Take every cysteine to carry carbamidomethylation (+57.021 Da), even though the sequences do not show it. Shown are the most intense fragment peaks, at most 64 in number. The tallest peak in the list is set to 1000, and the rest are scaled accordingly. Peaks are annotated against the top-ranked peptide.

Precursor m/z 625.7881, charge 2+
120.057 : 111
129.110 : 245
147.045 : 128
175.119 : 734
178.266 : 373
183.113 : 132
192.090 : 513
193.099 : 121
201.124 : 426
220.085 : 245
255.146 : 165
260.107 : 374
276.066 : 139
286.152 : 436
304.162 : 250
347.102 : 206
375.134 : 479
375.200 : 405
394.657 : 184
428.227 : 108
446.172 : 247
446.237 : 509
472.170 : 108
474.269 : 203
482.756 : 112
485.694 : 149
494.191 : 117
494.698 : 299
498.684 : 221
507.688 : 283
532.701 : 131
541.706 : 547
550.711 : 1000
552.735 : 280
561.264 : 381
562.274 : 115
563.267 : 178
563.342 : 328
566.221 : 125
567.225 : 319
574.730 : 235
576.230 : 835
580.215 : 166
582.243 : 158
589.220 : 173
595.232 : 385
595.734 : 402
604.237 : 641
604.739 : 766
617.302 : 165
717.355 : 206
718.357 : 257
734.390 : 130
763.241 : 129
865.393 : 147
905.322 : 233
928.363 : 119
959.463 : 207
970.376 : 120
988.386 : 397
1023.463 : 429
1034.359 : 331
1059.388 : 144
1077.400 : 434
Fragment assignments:
  175.12 y1
  286.15 y2-H2O
  201.12 a2
  561.26 y10^2+
  304.16 y2
  717.36 y6
  474.27 y4
Candidate peptides:
- EVSAM(ox)NEGIER, 90%
PTMs: oxidation on M5
Chemical formula: C49H83N15O21S
Bond coverage: 5 of 10
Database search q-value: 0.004
From protein: Hypothetical conserved protein (RHE_CH02340, Q2K7R6)
Precursor neutral mass: 1249.562 Da

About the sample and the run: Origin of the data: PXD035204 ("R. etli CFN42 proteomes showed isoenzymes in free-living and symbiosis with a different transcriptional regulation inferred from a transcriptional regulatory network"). This sample is of Rhizobium etli CFN 42 origin. The sample: strain: CFN42; material: free-living cells; setting: free-living culture; time: 6 h growth; medium: minimal medium with ammonium chloride and succinate. The proteins were cleaved with trypsin. Run on LTQ, fragmented with HCD.